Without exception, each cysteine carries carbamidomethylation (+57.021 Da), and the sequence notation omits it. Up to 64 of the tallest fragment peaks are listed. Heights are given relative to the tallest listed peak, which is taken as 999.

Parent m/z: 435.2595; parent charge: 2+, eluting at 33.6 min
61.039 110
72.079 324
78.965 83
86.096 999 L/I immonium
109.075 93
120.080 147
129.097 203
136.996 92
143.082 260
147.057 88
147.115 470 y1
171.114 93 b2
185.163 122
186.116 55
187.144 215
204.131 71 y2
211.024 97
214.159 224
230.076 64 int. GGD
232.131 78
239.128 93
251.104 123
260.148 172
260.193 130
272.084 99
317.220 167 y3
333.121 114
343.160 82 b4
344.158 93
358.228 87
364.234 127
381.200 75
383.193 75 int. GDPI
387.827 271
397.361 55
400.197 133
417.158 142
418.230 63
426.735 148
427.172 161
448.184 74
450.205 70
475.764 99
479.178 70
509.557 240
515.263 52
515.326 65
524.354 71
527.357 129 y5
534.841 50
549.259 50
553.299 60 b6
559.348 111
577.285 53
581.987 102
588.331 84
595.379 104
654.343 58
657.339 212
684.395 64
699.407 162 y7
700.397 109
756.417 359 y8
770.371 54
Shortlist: {"LGGDPIIGK": "99%"}
Mods: none; Monoisotopic mass: 868.5018 Da; Matched intensity: 31%; Measured neutral mass: 868.504 Da

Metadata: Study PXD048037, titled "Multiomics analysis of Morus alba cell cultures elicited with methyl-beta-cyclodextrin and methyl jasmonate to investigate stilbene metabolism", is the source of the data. Sample source (organism): Morus alba. Sample details: material: suspension culture cells; extract: total protein, phenol extraction, tryptic digest; treatment: control (unelicited); time: 72 h. The digest was prepared with trypsin. For these measurements the instrument was 6550 iFunnel Q-TOF LC/MS and fragmentation was done by CID.